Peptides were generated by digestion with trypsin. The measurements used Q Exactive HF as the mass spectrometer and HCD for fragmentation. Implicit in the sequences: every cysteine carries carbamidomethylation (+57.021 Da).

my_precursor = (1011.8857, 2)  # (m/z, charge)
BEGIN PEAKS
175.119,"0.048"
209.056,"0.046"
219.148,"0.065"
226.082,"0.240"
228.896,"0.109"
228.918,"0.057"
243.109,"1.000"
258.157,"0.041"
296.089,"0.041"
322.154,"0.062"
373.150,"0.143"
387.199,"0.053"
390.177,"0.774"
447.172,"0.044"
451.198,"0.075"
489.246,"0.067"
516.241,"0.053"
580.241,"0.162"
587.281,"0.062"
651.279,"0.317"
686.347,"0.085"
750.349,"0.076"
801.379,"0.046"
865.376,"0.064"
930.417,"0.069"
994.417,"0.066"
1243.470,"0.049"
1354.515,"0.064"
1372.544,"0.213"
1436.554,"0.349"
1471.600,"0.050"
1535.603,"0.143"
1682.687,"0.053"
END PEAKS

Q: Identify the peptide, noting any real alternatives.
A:
1. NQFVES[Phospho]DEEDVAEEM[Oxidation]R	secure, 99%

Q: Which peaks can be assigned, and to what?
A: 243.109 = b2, 390.177 = b3, 1436.554 = y12-H3PO4, 651.279 = y5, 226.082 = b2-NH3, 580.241 = y4, 373.150 = b3-NH3, 1535.603 = y13-H3PO4, 686.347 = y6-CH4SO, 750.349 = y6, 451.198 = y3, 930.417 = y8-CH4SO, 489.246 = b4, 994.417 = y8, 865.376 = y7, 587.281 = y5-CH4SO, 322.154 = y2, 1682.687 = y14-H3PO4, 516.241 = y4-CH4SO, 387.199 = y3-CH4SO, 175.119 = y1, 801.379 = y7-CH4SO, 258.157 = y2-CH4SO